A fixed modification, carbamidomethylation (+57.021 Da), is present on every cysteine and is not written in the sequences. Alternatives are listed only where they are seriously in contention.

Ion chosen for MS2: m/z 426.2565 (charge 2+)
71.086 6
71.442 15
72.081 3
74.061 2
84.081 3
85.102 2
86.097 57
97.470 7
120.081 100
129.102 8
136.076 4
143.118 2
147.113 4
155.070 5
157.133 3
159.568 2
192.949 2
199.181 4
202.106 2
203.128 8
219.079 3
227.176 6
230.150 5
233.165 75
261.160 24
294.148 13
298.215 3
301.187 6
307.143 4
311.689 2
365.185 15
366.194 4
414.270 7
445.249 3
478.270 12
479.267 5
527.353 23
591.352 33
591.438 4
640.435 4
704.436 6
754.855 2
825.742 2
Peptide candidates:
  FLLLAM[+15.9949]K: 99%
Modifications: oxidation on M6
Chemical formula: C41H70N8O9S
Theoretical neutral mass: 850.4986 Da
Precursor mass error: -0.2 ppm
Matched intensity: 85%
Protein match: tRNA (32-2'-O)-methyltransferase regulator THADA (THADA, Q6YHU6)
Species: Homo sapiens
Measured neutral mass: 850.498 Da
Interpreted peaks:
y(1): 147.113
y(2): 294.148
y(3): 365.185
y(4): 478.270
y(5): 591.352
y(6): 704.436
b(2): 261.160
y(1)-H2O: 129.102
y(2)-CH4SO: 230.150
y(3)-CH4SO: 301.187
y(4)-CH4SO: 414.270
y(5)-CH4SO: 527.353
y(6)-CH4SO: 640.435
a(2): 233.165
int. LL-CO: 199.181
int. AM[+15.9949]: 219.079
int. LL: 227.176
int. LLA: 298.215
int. LLAM[+15.9949]: 445.249
imm. K-NH3: 84.081
imm. L/I: 86.097
imm. F: 120.081
y(3) iso1: 366.194
y(4) iso1: 479.267

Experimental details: Sample organism: Homo sapiens. The instrument in this experiment was Q Exactive.